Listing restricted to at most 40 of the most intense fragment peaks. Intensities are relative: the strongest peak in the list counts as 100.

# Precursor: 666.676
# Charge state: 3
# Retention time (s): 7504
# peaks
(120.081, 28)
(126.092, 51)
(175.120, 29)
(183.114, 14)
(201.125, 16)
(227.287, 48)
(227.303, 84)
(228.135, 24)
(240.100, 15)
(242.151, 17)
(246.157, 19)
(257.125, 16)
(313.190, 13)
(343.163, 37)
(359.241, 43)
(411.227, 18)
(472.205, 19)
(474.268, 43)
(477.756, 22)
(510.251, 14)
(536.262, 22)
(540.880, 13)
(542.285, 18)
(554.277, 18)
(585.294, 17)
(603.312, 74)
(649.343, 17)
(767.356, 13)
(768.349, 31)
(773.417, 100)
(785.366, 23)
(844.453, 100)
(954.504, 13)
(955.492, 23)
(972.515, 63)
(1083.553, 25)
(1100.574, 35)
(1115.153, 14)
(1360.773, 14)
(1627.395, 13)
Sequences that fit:
1. LNDLEEALQQAK[+42.0106]EDLAR	90%
Molecular formula: C84H140N24O32; Bonds covered: 13 of 16; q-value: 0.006; Source protein: Keratin, type II cytoskeletal 2 epidermal (KRT2, P35908); Residues: 442-458; Residues the ladder does not order: L1-N2, L4-E5, E6-A7
Interpreted peaks:
  773.42 y6
  844.45 y7
  603.31 y5
  972.52 y8
  126.09 imm K(ac)-NH3
  474.27 y4
  359.24 y3
  343.16 b3
  1100.57 y9
  768.35 b7-NH3
  175.12 y1
  1083.55 y9-NH3
  228.14 b2
  955.49 y8-NH3
  785.37 b7
  477.76 y8-H2O++
  472.21 internal NDLE
  246.16 y2
  242.15 internal LQ
  585.29 b5
  257.13 internal QQ
  767.36 b7-H2O
  313.19 internal ALQ
  954.50 y8-H2O

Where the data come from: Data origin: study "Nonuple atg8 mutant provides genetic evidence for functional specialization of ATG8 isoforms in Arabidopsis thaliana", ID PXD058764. The sample under study is from Arabidopsis thaliana. Conditions of this sample: strain: Col-0; material: seedlings, 7-day-old; extract: streptavidin pull-down of biotinylated proteins, on-bead trypsin digest. Cleavage enzyme: trypsin. Fragment spectra were generated by HCD and measured on Orbitrap Exploris 480.